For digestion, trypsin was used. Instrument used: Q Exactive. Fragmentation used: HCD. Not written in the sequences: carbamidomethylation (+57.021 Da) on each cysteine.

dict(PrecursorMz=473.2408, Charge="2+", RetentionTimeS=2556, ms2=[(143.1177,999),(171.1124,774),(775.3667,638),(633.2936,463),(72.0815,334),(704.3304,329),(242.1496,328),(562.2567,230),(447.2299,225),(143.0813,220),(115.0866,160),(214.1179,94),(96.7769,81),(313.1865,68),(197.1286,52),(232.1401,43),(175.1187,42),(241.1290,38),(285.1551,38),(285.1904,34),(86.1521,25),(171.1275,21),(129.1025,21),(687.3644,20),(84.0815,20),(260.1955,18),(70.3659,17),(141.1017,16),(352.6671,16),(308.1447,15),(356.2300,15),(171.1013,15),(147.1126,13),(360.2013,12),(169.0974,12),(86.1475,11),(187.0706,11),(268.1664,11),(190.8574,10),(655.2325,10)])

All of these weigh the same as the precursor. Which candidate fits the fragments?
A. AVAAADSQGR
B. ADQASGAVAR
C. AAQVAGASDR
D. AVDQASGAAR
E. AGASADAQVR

Candidate A: AVAAADSQGR.

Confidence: firm
Fragment ions: y1 +R (175.1187) | y2 +G (232.1401) | y3 +Q (360.2013) | y4 +S (447.2299) | y5 +D (562.2567) | y6 +A (633.2936) | y7 +A (704.3304) | y7++ (352.6671) | y8 +A (775.3667) | b2 +AV (171.1124) | b3 +A (242.1496) | b4 +A (313.1865) | y6-H2O++ (308.1447) | a2 (143.1177) | a4 (285.1904) | int AA-CO (115.0866) | int AA (143.0813) | int AD (187.0706) | int AAA (214.1179) | immonium V (72.0815)